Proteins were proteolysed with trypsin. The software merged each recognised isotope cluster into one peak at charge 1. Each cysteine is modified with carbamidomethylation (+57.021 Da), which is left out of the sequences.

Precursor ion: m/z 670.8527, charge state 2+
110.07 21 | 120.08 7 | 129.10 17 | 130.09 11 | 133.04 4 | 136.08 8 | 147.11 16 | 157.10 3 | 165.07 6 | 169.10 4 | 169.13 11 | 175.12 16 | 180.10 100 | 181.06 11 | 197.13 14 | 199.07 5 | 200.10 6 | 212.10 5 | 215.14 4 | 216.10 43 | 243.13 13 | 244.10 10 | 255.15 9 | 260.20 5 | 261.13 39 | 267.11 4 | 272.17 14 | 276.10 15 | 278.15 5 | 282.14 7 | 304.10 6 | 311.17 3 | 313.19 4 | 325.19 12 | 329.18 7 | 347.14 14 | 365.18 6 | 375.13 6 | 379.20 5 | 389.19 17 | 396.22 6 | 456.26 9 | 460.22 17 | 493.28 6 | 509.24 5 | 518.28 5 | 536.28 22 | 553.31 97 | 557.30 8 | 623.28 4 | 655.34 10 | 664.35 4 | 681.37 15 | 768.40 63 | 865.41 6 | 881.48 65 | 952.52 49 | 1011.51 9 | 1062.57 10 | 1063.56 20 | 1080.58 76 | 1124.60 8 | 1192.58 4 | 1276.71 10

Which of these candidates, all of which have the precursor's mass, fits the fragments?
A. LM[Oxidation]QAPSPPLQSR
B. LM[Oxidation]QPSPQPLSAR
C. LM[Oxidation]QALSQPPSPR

C: LM[Oxidation]QALSQPPSPR.

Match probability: 99%
Fragment annotation: [(175.12, "y1"), (197.13, "b2-CH4SO"), (200.10, "int. QA"), (216.10, "int. SQ"), (255.15, "y2-NH3"), (261.13, "b2"), (272.17, "y2"), (276.10, "int. M[Oxidation]Q"), (311.17, "int. LSQ-H2O"), (313.19, "int. QAL"), (325.19, "b3-CH4SO"), (329.18, "int. LSQ"), (347.14, "int. M[Oxidation]QA"), (379.20, "int. PPSP"), (389.19, "b3"), (396.22, "b4-CH4SO"), (456.26, "y4"), (460.22, "b4"), (536.28, "y5-NH3"), (553.31, "y5"), (664.35, "y6-NH3"), (681.37, "y6"), (768.40, "y7"), (881.48, "y8"), (952.52, "y9"), (1062.57, "y10-H2O"), (1063.56, "y10-NH3"), (1080.58, "y10")]